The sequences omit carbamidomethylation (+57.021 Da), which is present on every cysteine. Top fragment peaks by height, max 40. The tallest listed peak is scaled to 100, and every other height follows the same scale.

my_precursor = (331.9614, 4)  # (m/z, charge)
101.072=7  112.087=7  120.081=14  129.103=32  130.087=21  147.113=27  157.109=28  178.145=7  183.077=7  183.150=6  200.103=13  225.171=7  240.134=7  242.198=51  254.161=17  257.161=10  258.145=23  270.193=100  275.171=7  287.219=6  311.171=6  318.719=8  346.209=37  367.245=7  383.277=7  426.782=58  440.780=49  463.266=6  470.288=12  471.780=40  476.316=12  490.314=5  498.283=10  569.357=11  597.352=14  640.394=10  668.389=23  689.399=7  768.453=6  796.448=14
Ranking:
1) RIIPRPFVAQK, probability 99%
Modified residues: none
Molecular formula: C62H105N19O13
Intensity explained: 73%
Organism: Homo sapiens
Stretches of unproven order: R1-I2, P4-R5
Assignments:
* 270.193 = b2+
* 242.198 = a2+
* 440.780 = b7++
* 471.780 = y8++
* 346.209 = y3+
* 129.103 = y1-H2O+
* 147.113 = y1+
* 258.145 = y2-NH3+
* 668.389 = PRPFVA internal
* 130.087 = y1-NH3+
* 254.161 = PR internal
* 597.352 = PRPFV internal
* 120.081 = immonium F
* 200.103 = AQ internal
* 498.283 = PRPF internal
* 257.161 = y2-H2O+
* 318.719 = b5++
* 383.277 = b3+
* 367.245 = b6++
* 112.087 = immonium R-NH3
* 689.399 = y6+
* 101.072 = immonium Q
* 275.171 = y2+
* 463.266 = y8-NH3++
* 490.314 = b8++

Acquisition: The origin of the sample is Homo sapiens. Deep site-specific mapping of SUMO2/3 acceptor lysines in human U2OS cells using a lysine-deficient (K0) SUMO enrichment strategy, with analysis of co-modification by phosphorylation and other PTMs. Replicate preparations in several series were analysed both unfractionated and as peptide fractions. Digestion: trypsin. The fragments were produced by HCD.